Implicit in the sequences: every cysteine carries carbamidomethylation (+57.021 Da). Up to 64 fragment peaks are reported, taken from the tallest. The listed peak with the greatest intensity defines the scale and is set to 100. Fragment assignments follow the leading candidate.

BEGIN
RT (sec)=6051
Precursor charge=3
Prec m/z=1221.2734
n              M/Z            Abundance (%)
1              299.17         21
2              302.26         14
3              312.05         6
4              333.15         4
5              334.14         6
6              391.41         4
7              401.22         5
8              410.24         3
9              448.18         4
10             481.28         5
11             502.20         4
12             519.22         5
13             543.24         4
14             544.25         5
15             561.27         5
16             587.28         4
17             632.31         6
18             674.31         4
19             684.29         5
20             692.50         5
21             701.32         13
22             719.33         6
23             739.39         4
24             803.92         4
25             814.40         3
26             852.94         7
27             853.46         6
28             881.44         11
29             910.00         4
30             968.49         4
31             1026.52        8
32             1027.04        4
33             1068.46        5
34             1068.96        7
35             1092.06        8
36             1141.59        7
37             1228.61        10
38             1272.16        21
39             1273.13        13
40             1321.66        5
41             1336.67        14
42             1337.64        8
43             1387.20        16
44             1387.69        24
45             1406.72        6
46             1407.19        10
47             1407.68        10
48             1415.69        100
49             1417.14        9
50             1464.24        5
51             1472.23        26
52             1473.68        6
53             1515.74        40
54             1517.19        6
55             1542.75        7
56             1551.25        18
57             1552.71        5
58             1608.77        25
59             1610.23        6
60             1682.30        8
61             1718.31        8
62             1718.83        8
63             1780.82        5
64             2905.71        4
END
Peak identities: {"b_3": 299.17, "internal NAF": 333.15, "internal AFD": 334.14, "internal NAFD": 448.18, "b_5-NH3": 544.25, "b_5": 561.27, "b_6": 632.31, "b_7-H2O": 701.32, "b_7": 719.33, "y_12++": 739.39, "b_8-H2O": 814.40, "y_14++": 852.94, "y_7": 881.44, "y_17++": 1026.52, "y_18++": 1092.06, "y_19++": 1141.59, "y_11": 1321.66, "y_22++": 1336.67, "y_23++": 1387.20, "y_24-H2O++": 1406.72, "y_24-NH3++": 1407.19, "y_24++": 1415.69, "y_25++": 1472.23, "y_26++": 1515.74, "y_27-NH3++": 1542.75, "y_27++": 1551.25, "y_28++": 1608.77, "y_29++": 1682.30}
Match: INAFDASIGTE(+14.02)SCVMSFIVQRPITEPGFYLER (confidence 0.65) / INAFDASIGTESCVMSFIVQR(+14.02)PITEPGFYLER (confidence 0.25)
Positional isomers that this scan does not fully resolve.
From protein: Ribulose bisphosphate carboxylase small subunit (rbcS, P24395)
Location: 82-113
Protein's organism: Ectocarpus siliculosus

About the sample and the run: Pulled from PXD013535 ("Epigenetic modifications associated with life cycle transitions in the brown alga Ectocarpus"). The biological material was derived from Ectocarpus siliculosus. Experimental condition: strain: Ec32; material: histones from isolated nuclei; extract: acid-extracted histones, SDS-PAGE gel band, protease digest. Proteins were cut into peptides with trypsin. Mass spectrometer: Q Exactive HF-X. Fragmentation method: HCD.